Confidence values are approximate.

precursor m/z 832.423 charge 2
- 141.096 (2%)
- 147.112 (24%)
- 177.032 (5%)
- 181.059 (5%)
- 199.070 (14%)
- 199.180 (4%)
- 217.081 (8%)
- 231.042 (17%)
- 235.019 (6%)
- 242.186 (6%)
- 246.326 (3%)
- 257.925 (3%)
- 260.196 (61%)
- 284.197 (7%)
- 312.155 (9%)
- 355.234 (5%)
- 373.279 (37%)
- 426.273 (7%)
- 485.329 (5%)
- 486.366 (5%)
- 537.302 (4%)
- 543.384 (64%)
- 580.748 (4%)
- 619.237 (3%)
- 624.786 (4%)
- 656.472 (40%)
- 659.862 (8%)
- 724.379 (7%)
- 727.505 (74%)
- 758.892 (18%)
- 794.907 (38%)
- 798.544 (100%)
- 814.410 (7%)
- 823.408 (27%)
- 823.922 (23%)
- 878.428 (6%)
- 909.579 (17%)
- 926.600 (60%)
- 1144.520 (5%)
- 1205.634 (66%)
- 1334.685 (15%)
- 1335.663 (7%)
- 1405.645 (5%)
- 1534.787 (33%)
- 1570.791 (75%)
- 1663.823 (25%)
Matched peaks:
- 147.11: y1
- 260.20: y2
- 373.28: y3
- 486.37: y4
- 543.38: y5
- 656.47: y6
- 727.51: y7
- 798.54: y8
- 926.60: y9
- 1334.69: y10
- 724.38: y11(2+)
- 1534.79: y12
- 217.08: b2
- 242.19: y2-18
- 909.58: y9-17
- 758.89: y12-18(2+)
- 199.07: b2-18
- 312.16: b3-18
- 823.41: precursor-18(2+)
- 1663.82: precursor
- 284.20: internal-LGL
- 355.23: internal-ALGL
Suggested sequence: ESLC[Glutathione]QAALGLILK [0.90]
Theoretical neutral mass: 1662.8321 Da
Species: Homo sapiens
Order not fixed by the main ion series: none

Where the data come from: Origin (species): Homo sapiens. HCT116 cells, doxorubicin 1 µM and biotin 50 µM for 24 h, RIPA lysis, streptavidin bead enrichment of biotinylated proteins, on-bead trypsin digestion, label-free LC-MS/MS on Q Exactive (HCD). Sample conditions: strain: HCT116; material: cells; treatment: doxorubicin and biotin; dose: doxorubicin 1 µM; biotin 50 µM; time: 24 h; medium: McCoy's 5A with dialyzed FBS; extract: streptavidin enrichment of biotinylated proteins. Digest: trypsin. The peptides were measured on Q Exactive. Peaks come from MaxQuant's processed lists, in which most multiply charged fragments are given as 1+.